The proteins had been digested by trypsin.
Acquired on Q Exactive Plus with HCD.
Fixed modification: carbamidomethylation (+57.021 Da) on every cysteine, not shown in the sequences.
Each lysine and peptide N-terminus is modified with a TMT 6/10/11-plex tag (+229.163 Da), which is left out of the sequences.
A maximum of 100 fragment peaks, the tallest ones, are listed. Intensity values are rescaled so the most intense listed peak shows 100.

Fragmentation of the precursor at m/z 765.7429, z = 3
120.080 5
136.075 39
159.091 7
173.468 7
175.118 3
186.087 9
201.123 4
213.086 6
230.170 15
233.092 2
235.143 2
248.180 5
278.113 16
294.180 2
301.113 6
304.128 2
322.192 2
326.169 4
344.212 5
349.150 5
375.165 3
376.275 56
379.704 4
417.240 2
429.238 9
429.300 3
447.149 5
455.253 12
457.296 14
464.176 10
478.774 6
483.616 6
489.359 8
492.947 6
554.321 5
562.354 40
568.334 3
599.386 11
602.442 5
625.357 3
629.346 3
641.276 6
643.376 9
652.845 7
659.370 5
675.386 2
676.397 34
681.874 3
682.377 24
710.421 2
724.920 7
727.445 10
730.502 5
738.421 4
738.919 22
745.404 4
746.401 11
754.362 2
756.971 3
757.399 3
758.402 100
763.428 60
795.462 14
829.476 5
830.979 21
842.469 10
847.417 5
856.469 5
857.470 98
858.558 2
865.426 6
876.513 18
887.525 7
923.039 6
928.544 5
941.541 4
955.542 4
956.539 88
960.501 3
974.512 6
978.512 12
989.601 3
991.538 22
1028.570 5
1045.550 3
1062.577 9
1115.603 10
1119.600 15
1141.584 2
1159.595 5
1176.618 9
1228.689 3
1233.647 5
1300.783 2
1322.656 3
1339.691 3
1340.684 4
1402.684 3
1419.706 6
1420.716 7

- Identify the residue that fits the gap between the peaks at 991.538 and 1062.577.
  Gap: 71.039 | Match: alanine (A) | Residue mass: 71.037

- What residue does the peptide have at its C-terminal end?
  Lysine, K.

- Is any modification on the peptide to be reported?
  No, nothing to report.

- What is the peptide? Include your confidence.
  NLWDVVYNADLSNWK
Probability: 0.99

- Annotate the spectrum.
  758.402 b4
857.470 b5
956.539 b6
763.428 y4
376.275 y1
562.354 y2
136.075 imm. Y
676.397 y3
991.538 y6
876.513 y5
278.113 int(YN)
230.170 tag ion
1119.600 b7
457.296 b2
746.401 y4-NH3
464.176 int(YNAD)
1176.618 y8
643.376 b3
1062.577 y7
186.087 int(NA)
1420.716 b10 iso1
159.091 imm. W
974.512 y6-NH3
1419.706 b10
301.113 int(NAD)
1233.647 b8
928.544 a6
829.476 a5
1159.595 y8-NH3
349.150 int(YNA)
659.370 y3-NH3
344.212 b1
201.123 int(LS)
1340.684 y9 iso1
1045.550 y7-NH3
1339.691 y9
1402.684 b10-NH3
1322.656 y9-NH3
429.300 a2

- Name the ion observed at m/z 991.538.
  m/z 991.538 is y6: the last 6 residues (DLSNWK), charge 1+.